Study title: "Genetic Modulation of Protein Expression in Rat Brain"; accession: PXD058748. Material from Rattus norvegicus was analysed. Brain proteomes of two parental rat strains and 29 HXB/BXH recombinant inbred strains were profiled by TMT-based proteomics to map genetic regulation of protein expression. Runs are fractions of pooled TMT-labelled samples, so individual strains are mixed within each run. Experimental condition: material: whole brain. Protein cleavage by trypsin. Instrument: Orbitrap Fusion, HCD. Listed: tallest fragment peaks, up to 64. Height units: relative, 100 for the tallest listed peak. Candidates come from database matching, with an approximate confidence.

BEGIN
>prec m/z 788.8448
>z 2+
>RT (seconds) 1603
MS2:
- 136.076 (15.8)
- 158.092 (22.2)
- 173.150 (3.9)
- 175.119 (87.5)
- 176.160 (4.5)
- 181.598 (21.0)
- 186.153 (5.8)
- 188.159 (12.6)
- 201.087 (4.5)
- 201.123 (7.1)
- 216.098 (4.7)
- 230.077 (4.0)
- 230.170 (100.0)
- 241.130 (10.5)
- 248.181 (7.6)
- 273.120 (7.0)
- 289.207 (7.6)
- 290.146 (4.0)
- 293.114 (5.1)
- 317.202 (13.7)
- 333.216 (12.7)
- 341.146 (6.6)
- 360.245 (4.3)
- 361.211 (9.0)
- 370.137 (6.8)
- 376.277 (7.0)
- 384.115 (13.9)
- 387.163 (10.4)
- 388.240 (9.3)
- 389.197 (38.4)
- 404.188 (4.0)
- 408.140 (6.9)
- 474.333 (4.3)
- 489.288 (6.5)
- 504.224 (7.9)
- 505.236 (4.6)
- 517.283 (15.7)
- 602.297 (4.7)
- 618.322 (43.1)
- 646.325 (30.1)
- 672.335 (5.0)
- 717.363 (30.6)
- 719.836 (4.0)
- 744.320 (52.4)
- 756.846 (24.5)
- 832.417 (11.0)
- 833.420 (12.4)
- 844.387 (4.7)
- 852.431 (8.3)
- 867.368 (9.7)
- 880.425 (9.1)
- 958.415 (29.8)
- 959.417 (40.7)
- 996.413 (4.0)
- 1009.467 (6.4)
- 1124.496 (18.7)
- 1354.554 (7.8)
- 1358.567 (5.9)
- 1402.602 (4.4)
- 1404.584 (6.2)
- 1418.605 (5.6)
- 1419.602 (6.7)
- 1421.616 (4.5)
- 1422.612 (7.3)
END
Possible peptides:
1) (+229.16)-SAEEAYEDM(+15.99)MR	50%
2) (+229.16)-SAEEAYEDMM(+15.99)R	45%
Protein: Protein bassoon (Bsn, O88778) | Protein positions: 1178-1188
Peak assignments (best match):
- 136.08: imm. Y
- 158.09: y1-NH3
- 175.12: y1
- 230.17: whole tag
- 289.21: a1
- 317.20: b1
- 360.25: a2
- 388.24: b2
- 389.20: y3-CH4SO
- 408.14: internal YED
- 489.29: a3
- 504.22: y4-CH4SO
- 517.28: b3
- 646.33: b4
- 717.36: b5
- 756.85: parent-CH4SO²⁺
- 852.43: a6
- 867.37: y7-CH4SO
- 880.43: b6
- 996.41: y8-CH4SO
- 1009.47: b7
- 1124.50: b8